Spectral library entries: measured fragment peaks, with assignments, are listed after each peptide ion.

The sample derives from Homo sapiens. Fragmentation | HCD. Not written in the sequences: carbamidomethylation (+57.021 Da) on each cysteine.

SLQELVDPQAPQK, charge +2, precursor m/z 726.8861
  101.071: 318 <immonium Q>
  120.080: 123
  129.102: 121 <y1-H2O>
  136.075: 60
  147.112: 88 <y1>
  165.014: 62
  173.128: 326 <a2>
  175.118: 146
  185.164: 91 <LV-CO internal>
  199.180: 367
  201.122: 267 <b2>
  213.086: 37 <DP internal>
  213.160: 58 <LV internal>
  215.139: 69 <EL-CO internal>
  226.118: 212 <PQ internal>
  227.175: 234
  240.096: 66 <QE-H2O internal>
  242.149: 66 <LQ internal>
  242.185: 91
  243.133: 87 <EL internal>
  247.106: 60
  258.107: 298 <QE internal>
  258.143: 105 <y2-NH3>
  265.117: 38
  288.202: 65
  329.180: 189 <b3>
  354.163: 84
  369.173: 83
  371.188: 161 <LQE internal>
  372.223: 579 <y3>
  379.221: 91
  387.186: 71
  412.179: 66 <DPQA internal>
  440.210: 81 <b4-H2O>
  443.260: 196 <y4>
  456.734: 80
  458.218: 236 <b4>
  473.303: 65
  486.257: 134
  500.269: 75
  517.273: 36
  518.183: 38
  553.294: 108 <b5-H2O>
  556.223: 64
  567.268: 100
  571.308: 149 <b5>
  599.337: 36
  617.822: 150 <y11-H2O++>
  628.362: 64
  668.370: 999 <y6>
  676.375: 329
  699.441: 132
  701.412: 38
  709.423: 233
  783.396: 428 <y7>
  819.448: 49
  868.371: 172
  882.464: 386
  995.543: 201 <y9>
  997.412: 134
  1098.461: 192
  1124.588: 169 <y10>
  1125.573: 100
  1227.513: 272
Confidence: high

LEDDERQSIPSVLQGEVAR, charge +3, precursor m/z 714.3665
  101.071: 131 <immonium Q>
  102.056: 72 <immonium E>
  115.087: 44
  118.999: 134
  120.081: 242
  129.102: 284
  136.076: 124
  143.082: 117
  147.113: 116
  167.082: 76 <PS-H2O internal>
  173.129: 106 <SI-CO internal>
  175.119: 169 <y1>
  185.093: 117 <PS internal>
  187.144: 72
  189.999: 999
  197.130: 43
  199.181: 130
  201.123: 53 <SI internal>
  215.139: 172 <a2>
  216.098: 40 <QS internal>
  242.148: 48 <LQ internal>
  243.134: 106 <b2>
  266.151: 81 <y5++>
  284.162: 79 <PSV internal>
  313.187: 40
  345.226: 68 <y3>
  410.721: 94
  412.201: 74
  478.213: 91 <b8-H2O++>
  487.215: 77 <b8++>
  500.213: 42
  522.259: 40
  528.297: 352 <y10++>
  529.761: 112
  531.289: 362 <y5>
  605.346: 69
  614.245: 64
  620.328: 45
  637.344: 41
  659.350: 350 <y6>
  687.862: 41
  723.376: 95
  770.300: 110
  772.431: 380 <y7>
  816.401: 111
  820.440: 160
  871.489: 108
  883.494: 94
  916.464: 79
  940.523: 245 <y9-H2O>
  949.980: 99 <y17++>
  955.421: 155 <b8-H2O>
  956.408: 84
  958.531: 162 <y9>
  959.523: 77
  959.996: 158
  970.414: 97
  973.425: 251 <b8>
  1055.587: 754 <y10>
  1057.572: 101
  1058.513: 175 <a9>
  1086.507: 532 <b9>
  1273.653: 70
  1369.650: 72 <b12>
Confidence: high

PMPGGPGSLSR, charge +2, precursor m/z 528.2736
  127.088: 34 <PG-CO internal>
  129.103: 10
  136.077: 10
  153.104: 367
  155.083: 96 <PG internal>
  157.135: 32
  171.151: 172
  175.120: 44 <y1>
  199.146: 53
  201.107: 456 <a2>
  201.124: 16 <SL internal>
  204.137: 16
  212.105: 90 <PGG internal>
  229.102: 172 <b2>
  272.174: 31
  308.677: 36 <y6++>
  314.173: 48
  329.197: 47
  337.188: 34 <y7++>
  405.220: 21 <y9-H2O++>
  414.226: 999 <y9++>
  435.250: 58
  458.241: 40
  462.270: 17 <y4>
  479.746: 67 <y10++>
  519.294: 43 <y5>
  571.325: 47
  616.347: 119 <y6>
  671.341: 14
  673.370: 172 <y7>
  686.353: 275
  730.390: 327 <y8>
  785.421: 54
  809.432: 26 <y9-H2O>
  810.419: 32 <y9-NH3>
  827.444: 989 <y9>
  869.491: 28
  958.481: 30 <y10>
Confidence: high

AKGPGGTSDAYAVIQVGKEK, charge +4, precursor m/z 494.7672
  101.071: 91 <immonium Q>
  119.050: 75
  120.081: 163 <b3-H2O++>
  127.087: 90 <GP-CO internal>
  129.102: 886 <y1-H2O>
  130.086: 101 <y1-NH3>
  136.076: 999 <immonium Y>
  143.118: 200 <AV-CO internal>
  147.113: 206 <y1>
  155.082: 76 <GP internal>
  159.076: 239 <GT internal>
  171.113: 124 <AV internal>
  175.119: 191
  185.165: 133
  186.123: 79 <KG internal>
  187.071: 203 <DA internal>
  187.090: 159
  200.139: 149 <b2>
  203.066: 130 <SD internal>
  207.113: 296 <AY-CO internal>
  235.107: 323 <AY internal>
  242.150: 119 <IQ internal>
  258.144: 86 <y2-H2O>
  262.153: 84
  269.124: 86 <GPGG internal>
  274.103: 84 <SDA internal>
  276.153: 98 <y2>
  306.143: 82 <AYA internal>
  322.187: 90
  334.177: 88 <YAV internal>
  350.136: 87 <DAY internal>
  401.245: 225 <y7++>
  421.173: 85 <DAYA internal>
  423.261: 77
  433.722: 153
  450.779: 256 <y8++>
  461.273: 382 <y4>
  463.723: 212
  468.255: 140 <b6>
  486.299: 497 <y9++>
  500.283: 211
  551.301: 75
  560.341: 451 <y5>
  567.831: 352 <y10++>
  569.303: 114 <b7>
  603.350: 203 <y11++>
  612.329: 104
  631.324: 90
  647.845: 94
  648.349: 125
  660.863: 164 <y12++>
  670.394: 135 <y6-H2O>
  671.374: 292 <y6-NH3>
  688.400: 494 <y6>
  704.377: 147 <y13++>
  730.404: 125
  746.347: 246
  753.355: 140 <b9-H2O>
  771.365: 258 <b9>
  801.485: 697 <y7>
  824.390: 145 <b10-H2O>
  842.397: 188 <b10>
  900.552: 313 <y8>
  971.588: 246 <y9>
Confidence: high